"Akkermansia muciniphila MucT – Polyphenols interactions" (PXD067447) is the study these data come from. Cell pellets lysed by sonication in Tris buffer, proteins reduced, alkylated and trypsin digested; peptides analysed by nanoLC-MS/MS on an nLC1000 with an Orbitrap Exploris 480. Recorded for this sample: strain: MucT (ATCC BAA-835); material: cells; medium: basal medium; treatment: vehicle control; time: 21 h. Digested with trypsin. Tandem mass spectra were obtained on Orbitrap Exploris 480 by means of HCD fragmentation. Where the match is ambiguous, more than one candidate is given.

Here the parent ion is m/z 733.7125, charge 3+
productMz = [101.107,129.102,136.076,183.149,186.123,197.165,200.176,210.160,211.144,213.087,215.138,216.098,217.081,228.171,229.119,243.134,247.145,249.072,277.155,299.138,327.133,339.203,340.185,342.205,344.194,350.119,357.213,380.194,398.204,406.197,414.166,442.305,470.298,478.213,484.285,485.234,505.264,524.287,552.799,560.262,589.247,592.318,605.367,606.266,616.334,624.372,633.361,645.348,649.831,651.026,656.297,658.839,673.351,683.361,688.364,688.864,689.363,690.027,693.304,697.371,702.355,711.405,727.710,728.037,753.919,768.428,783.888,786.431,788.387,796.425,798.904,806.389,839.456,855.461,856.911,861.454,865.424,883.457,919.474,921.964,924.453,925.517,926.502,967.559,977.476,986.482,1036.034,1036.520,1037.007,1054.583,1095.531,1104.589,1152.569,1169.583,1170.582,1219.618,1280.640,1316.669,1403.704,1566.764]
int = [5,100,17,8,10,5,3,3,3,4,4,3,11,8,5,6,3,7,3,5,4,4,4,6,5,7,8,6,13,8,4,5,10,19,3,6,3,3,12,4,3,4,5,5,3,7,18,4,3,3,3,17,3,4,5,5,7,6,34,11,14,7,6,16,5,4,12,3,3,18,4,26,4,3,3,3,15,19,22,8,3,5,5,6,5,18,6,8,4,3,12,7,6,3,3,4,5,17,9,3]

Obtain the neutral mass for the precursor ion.
The m/z less the proton mass (1.00728), all multiplied by 3, is 2198.116 Da.

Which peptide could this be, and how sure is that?
  KVELYYSPDGKLLSQKTDD (99%)

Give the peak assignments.
a1 101.11
imm. Y 136.08
int. GK 186.12
a2 200.18
b2-H2O 210.16
b2-NH3 211.14
int. PD 213.09
int. EL-CO 215.14
int. SQ 216.10
int. TD 217.08
b2 228.17
int. VE 229.12
int. EL 243.13
y2 249.07
int. LY 277.16
int. YY-CO 299.14
int. YY 327.13
b3-H2O 339.20
b3-NH3 340.19
int. VEL 342.21
int. SQK 344.19
y3 350.12
b3 357.21
int. PDGK 398.20
int. ELY 406.20
int. YYS 414.17
a4 442.31
b4 470.30
y4 478.21
int. VELY 505.26
y9 2+ 524.29
y10 2+ 552.80
y5-NH3 589.25
a5 605.37
b5-NH3 616.33
int. PDGKLL 624.37
b5 633.36
y12-H2O 2+ 649.83
y12 2+ 658.84
b12-H2O 2+ 688.36
b12-NH3 2+ 688.86
b12-NH3 2+ isotope 689.36
y6 693.30
b12 2+ 697.37
y13 2+ 702.36
parent-H2O 3+ 727.71
parent-NH3 3+ 728.04
b13 2+ 753.92
a6 768.43
y14 2+ 783.89
y7-H2O 788.39
b6 796.43
y7 806.39
a7 855.46
y15-NH3 2+ 856.91
b15 2+ 861.45
y15 2+ 865.42
b7 883.46
y8 919.47
y16 2+ 921.96
y17-H2O 2+ 977.48
y17 2+ 986.48
b9 1095.53
y10 1104.59
y11 1219.62
y12 1316.67
y13 1403.70
y14 1566.76

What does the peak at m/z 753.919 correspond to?
The annotation at m/z 753.919 is b13 2+, which stands for the first 13 residues (KVELYYSPDGKLL), charge 2+.

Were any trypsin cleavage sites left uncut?
The sequence shows 3: after K1, K11 and K16.